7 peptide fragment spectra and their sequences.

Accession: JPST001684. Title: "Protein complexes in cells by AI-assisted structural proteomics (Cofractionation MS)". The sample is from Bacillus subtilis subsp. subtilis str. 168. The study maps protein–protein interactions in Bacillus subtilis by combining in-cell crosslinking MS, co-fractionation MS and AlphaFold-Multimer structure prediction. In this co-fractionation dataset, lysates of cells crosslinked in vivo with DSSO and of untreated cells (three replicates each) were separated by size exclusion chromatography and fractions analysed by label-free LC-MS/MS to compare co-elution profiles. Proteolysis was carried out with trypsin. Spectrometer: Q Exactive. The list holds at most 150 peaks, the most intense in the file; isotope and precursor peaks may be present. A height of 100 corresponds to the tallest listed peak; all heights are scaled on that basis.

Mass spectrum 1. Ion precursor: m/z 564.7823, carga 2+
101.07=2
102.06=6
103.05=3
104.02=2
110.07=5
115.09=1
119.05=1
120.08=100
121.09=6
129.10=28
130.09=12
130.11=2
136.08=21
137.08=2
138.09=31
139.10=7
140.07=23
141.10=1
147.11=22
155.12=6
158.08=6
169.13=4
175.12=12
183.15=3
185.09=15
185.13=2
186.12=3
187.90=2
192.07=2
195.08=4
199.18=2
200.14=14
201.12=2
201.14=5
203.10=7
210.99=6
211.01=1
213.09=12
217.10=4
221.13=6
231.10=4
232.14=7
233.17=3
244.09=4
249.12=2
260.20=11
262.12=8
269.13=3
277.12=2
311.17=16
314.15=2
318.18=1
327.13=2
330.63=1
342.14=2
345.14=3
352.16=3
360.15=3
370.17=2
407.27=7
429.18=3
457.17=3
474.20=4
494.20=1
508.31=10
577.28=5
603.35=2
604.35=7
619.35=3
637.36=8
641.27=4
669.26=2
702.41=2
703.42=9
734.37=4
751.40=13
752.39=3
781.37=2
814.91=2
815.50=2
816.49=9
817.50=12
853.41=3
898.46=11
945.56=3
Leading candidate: ETFNETFLK [99%]
Intensity explained: 49% | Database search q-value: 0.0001
Fragment assignments: 102.06: a1, 120.08: immonium F, 121.09: immonium F M+1, 129.10: y1-H2O, 130.09: y1-NH3, 130.11: y1-H2O M+1, 147.11: y1, 203.10: a2, 213.09: b2-H2O, 221.13: int. TF-CO, 231.10: b2, 244.09: int. NE, 249.12: int. TF, 260.20: y2, 262.12: int. FN, 327.13: int. NET-H2O, 345.14: int. NET, 360.15: b3-H2O, 407.27: y3, 474.20: b4-H2O, 508.31: y4, 619.35: y5-H2O, 637.36: y5, 734.37: y6-NH3, 751.40: y6, 898.46: y7

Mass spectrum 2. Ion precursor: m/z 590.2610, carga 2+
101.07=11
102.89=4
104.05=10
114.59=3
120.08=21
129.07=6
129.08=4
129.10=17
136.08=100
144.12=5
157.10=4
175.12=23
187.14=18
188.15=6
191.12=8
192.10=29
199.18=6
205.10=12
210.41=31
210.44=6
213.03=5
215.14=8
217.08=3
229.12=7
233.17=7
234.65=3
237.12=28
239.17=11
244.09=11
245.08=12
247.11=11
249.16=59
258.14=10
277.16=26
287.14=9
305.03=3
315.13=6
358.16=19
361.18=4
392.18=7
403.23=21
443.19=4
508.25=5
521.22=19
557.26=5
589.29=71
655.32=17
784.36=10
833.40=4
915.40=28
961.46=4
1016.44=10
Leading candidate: YTMEFFADR [99%]
Intensity explained: 35% | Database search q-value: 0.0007
Fragment assignments: 104.05: immonium M, 120.08: immonium F, 136.08: immonium Y, 175.12: y1, 237.12: a2, 247.11: b2-H2O, 361.18: y3, 508.25: y4, 655.32: y5, 784.36: y6, 915.40: y7, 1016.44: y8

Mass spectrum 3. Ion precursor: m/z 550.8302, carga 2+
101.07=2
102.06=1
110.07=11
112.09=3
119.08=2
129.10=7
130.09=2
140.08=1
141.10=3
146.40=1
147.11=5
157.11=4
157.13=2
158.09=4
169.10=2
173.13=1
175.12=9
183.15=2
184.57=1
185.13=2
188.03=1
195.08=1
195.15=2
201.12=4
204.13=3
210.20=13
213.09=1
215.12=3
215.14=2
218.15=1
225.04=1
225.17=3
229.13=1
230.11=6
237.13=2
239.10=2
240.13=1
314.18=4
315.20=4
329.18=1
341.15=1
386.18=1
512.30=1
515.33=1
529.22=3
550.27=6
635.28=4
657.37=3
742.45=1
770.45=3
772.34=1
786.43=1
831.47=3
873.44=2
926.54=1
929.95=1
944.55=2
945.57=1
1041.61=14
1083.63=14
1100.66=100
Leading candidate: RITSQAIVGR [90%]
Intensity explained: 50% | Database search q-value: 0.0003
Fragment assignments: 101.07: immonium Q, 112.09: immonium R-NH3, 157.11: y1-H2O, 158.09: y1-NH3, 175.12: y1, 215.12: y2-NH3, 314.18: y3-NH3, 329.18: b6^2, 515.33: y5, 657.37: b6, 770.45: b7, 831.47: y8, 926.54: b9, 944.55: y9, 1100.66: precursor

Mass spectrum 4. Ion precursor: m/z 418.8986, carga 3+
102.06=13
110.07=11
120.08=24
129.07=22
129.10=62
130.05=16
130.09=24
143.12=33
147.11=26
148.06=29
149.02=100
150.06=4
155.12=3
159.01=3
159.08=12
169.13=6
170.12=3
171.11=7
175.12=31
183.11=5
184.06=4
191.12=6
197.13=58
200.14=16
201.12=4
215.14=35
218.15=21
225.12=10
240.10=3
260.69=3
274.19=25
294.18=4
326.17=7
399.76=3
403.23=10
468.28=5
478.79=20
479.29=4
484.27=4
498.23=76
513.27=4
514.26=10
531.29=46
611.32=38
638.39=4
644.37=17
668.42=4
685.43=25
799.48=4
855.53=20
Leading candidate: RPEDIIQEVR [99%]
Intensity explained: 29% | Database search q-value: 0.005
Fragment assignments: 102.06: immonium E, 175.12: y1, 274.19: y2, 403.23: y3, 498.23: b4, 513.27: y4-H2O, 514.26: y4-NH3, 531.29: y4, 611.32: b5, 644.37: y5

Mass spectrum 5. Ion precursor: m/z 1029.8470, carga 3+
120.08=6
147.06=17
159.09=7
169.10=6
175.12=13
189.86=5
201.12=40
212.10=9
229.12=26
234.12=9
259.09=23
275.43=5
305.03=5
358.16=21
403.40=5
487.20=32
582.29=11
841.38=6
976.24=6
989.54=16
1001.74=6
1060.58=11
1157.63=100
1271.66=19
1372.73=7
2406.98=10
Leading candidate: DIEELC[+71.0371]PNAWLVNFTNPAGMVTEALLR [90%]
Fragment assignments: 120.08: immonium F, 159.09: immonium W, 169.10: int. PA, 175.12: y1, 201.12: a2, 212.10: int. PN, 229.12: b2, 259.09: int. EE, 358.16: b3, 487.20: b4, 989.54: y9, 1060.58: y10, 1157.63: y11, 1271.66: y12, 1372.73: y13

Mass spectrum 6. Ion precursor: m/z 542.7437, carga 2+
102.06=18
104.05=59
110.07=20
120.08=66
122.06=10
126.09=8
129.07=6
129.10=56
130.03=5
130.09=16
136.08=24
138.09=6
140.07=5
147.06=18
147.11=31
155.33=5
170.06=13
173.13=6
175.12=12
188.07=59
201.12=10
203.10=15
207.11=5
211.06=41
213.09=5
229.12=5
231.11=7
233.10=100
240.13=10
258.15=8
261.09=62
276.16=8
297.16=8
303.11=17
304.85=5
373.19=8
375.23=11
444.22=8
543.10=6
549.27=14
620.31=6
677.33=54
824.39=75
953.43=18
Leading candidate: MEFGAC[+71.0371]VEK [90%]
Fragment assignments: 102.06: immonium E, 104.05: immonium M, 120.08: immonium F, 129.07: int. GA, 129.10: y1-H2O, 130.09: y1-NH3, 147.11: y1, 201.12: int. VE-CO, 229.12: int. VE, 233.10: a2, 258.15: y2-H2O, 261.09: b2, 276.16: y2, 303.11: int. GAC[+71.0371], 375.23: y3, 549.27: y4, 620.31: y5, 677.33: y6, 824.39: y7, 953.43: y8

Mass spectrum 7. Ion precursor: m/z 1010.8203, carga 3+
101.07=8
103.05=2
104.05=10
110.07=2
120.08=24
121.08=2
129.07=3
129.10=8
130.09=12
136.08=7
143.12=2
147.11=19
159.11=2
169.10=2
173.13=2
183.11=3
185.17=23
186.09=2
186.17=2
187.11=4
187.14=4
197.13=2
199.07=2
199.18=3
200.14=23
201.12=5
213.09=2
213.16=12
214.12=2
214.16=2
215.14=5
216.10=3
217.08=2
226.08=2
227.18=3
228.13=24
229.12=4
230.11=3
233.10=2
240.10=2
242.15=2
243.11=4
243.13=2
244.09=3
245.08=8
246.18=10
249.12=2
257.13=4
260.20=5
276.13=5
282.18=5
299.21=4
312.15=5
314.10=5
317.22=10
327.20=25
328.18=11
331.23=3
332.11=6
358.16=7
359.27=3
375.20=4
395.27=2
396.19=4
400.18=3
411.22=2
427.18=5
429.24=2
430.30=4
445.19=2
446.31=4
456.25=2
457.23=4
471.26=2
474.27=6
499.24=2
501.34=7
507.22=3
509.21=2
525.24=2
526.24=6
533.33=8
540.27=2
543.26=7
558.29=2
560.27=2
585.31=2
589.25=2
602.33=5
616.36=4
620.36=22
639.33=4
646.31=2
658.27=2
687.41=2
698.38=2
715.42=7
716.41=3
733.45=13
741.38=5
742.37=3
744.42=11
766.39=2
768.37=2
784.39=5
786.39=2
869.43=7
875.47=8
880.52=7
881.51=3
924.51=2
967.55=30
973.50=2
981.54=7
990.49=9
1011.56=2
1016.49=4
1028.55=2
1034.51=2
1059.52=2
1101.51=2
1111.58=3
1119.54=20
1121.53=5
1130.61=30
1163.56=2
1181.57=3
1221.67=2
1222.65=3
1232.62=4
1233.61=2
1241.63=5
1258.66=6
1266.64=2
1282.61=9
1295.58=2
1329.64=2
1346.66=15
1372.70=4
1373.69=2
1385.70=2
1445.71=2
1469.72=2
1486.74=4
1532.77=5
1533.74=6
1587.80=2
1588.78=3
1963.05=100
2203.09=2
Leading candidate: VLDESIETFFMMTNNQYSFLSSSIVK [99%]
Intensity explained: 40% | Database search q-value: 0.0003
Fragment assignments: 101.07: immonium Q, 104.05: immonium M, 120.08: immonium F, 121.08: immonium F M+1, 129.10: y1-H2O, 130.09: y1-NH3, 136.08: immonium Y, 147.11: y1, 185.17: a2, 186.17: a2 M+1, 213.16: b2, 215.14: y4-NH3^2, 246.18: y2, 314.10: int. DES-H2O, 328.18: b3, 332.11: int. DES, 359.27: y3, 396.19: int. TFF, 429.24: a4, 445.19: int. LDES, 446.31: y4, 457.23: b4, 526.24: b5-H2O, 533.33: y5, 620.36: y6, 639.33: b6-H2O, 715.42: y7-H2O, 716.41: y7-NH3, 733.45: y7, 768.37: b7-H2O, 786.39: b7, 869.43: b8-H2O, 880.52: y8, 967.55: y9, 1016.49: b9-H2O, 1034.51: b9, 1130.61: y10, 1163.56: b10-H2O, 1181.57: b10, 1241.63: y11-NH3, 1258.66: y11, 1372.70: y12, 1469.72: y13-NH3, 1486.74: y13, 1587.80: y14